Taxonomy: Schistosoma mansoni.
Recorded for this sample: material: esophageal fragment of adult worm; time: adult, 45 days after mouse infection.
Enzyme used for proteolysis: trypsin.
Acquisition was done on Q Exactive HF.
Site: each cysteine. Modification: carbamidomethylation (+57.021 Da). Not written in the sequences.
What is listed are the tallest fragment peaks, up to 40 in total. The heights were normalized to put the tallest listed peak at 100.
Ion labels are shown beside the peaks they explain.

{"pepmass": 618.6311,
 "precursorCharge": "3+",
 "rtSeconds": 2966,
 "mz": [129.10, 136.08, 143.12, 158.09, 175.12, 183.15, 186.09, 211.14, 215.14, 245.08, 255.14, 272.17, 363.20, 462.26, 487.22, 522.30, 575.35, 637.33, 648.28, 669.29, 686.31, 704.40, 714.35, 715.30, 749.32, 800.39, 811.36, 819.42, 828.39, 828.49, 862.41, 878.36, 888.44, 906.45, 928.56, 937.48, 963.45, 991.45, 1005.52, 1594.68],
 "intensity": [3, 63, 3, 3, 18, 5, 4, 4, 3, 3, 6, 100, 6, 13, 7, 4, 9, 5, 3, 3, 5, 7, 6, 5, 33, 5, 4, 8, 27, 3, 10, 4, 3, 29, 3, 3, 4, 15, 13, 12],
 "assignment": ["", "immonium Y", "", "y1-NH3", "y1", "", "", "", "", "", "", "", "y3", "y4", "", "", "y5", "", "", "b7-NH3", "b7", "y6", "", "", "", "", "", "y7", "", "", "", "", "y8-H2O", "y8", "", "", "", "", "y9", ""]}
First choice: NSIGENAYVSDEIVTSR, probability 0.99
Formula: C77H124N22O31
Calculated monoisotopic mass: 1852.8803 Da
Error: -4.7 ppm
Cleavages seen: 9 of 16
Likely co-fragmented peptide: LPPYENNYITCTDPR (3+), giving b2 211.14, y2 272.17, y5 648.28, b6 714.35, y6 749.32, b7 828.39, y7 862.41, b8 991.45